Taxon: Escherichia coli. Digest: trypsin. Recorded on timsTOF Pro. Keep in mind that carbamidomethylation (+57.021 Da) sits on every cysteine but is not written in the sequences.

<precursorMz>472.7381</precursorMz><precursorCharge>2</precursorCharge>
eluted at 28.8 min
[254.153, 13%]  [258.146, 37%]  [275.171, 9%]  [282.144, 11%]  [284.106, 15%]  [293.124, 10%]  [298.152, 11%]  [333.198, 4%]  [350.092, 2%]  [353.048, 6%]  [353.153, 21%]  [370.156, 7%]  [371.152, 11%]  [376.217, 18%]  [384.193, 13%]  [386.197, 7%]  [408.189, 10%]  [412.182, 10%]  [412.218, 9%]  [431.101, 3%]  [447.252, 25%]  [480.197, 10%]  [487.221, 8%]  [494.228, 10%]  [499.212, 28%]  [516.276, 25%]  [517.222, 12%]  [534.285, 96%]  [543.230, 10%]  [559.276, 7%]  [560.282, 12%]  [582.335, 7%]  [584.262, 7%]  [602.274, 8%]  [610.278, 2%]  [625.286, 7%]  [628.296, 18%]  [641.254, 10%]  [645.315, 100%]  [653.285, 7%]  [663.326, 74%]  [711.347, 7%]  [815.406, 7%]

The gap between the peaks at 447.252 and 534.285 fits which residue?
The observed gap, 87.033, agrees with the residue mass of serine (S), 87.032.

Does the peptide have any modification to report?
Yes, it bears cyclisation to pyroglutamate on the N-terminus.

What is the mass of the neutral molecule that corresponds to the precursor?
It comes to 943.462 Da, via (m/z − 1.00728) × 2.

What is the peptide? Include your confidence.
{"(pyro)-QGIESATQK": "99%"}

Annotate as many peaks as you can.
ion	m/z
y2	275.171
y3	376.217
y4	447.252
y5	534.285
y6	663.326
b3	282.144
y2-NH3	258.146
y5-H2O	516.276
y6-H2O	645.315
a3	254.153

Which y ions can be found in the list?
y2, y3, y4, y5 and y6.

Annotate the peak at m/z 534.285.
mz=534.285; ion=y5; description=the last 5 residues (SATQK), charge 1+

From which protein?
Nucleotide-binding protein YajQ (yajQ, P0A8E9), residues 100 to 108.

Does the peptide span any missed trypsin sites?
None present.